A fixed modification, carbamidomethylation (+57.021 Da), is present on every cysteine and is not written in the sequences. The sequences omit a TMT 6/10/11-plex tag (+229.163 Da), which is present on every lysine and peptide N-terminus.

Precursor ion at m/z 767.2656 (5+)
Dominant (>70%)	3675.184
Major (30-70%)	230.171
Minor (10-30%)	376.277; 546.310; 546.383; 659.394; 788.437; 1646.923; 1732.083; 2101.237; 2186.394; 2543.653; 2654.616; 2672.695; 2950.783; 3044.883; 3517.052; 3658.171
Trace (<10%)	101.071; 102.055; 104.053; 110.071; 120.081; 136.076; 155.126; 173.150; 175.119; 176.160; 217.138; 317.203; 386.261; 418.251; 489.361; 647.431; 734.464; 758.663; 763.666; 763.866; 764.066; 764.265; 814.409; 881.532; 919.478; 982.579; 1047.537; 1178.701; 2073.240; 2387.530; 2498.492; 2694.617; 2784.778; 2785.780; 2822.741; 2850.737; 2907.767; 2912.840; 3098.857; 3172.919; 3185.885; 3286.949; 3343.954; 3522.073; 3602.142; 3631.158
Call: STQLEMQLEKPKPVKPVTFSTGIK
Posterior probability: 99%
Chemical formula: C161[13C]20H304N35[15N]5O46S
Error: -0.1 ppm
Backbone bonds with an ion: 19 of 23
Precursor neutral mass: 3831.292 Da
Assigned peaks: 230.171: whole tag, 2186.394: y14, 376.277: y1, 788.437: b5, 546.310: b3, 3044.883: y19, 2101.237: b12, 2543.653: y15, 546.383: y3, 1646.923: b10, 1732.083: y12, 2654.616: b15, 659.394: b4, 2672.695: y16, 3098.857: b19, 3185.885: b20, 734.464: y5, 2785.780: y17, 3343.954: b22, 2850.737: b17, 1178.701: y9, 764.066: prec-NH3^5+i, 647.431: y4, 104.053: imm M, 2822.741: a17, 763.866: prec-NH3^5, 881.532: y6, 102.055: imm E, 982.579: y7, 764.265: prec-NH3^5+2i, 489.361: y2, 120.081: imm F, 101.071: imm Q, 3286.949: b21, 919.478: b6, 2073.240: a12, 317.203: b1, 1047.537: b7, 418.251: b2, 763.666: prec-H2O^5

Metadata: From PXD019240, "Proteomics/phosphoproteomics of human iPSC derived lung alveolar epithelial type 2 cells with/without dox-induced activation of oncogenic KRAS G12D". Sample: Homo sapiens. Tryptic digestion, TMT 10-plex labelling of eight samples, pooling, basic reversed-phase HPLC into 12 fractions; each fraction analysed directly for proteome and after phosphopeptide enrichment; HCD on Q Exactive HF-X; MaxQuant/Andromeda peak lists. The sample: strain: iPSC line with NKX2-1 GFP and SFTPC tdTomato reporters; material: iPSC-derived alveolar epithelial type 2 cells; genotype: doxycycline-inducible KRAS G12D in AAVS1; extract: whole proteome; tmt mix: doxycycline vs vehicle. Digestion protease: trypsin. The experiment used Q Exactive HF-X as its mass spectrometer. Peaks come from MaxQuant's processed lists, in which most multiply charged fragments are given as 1+.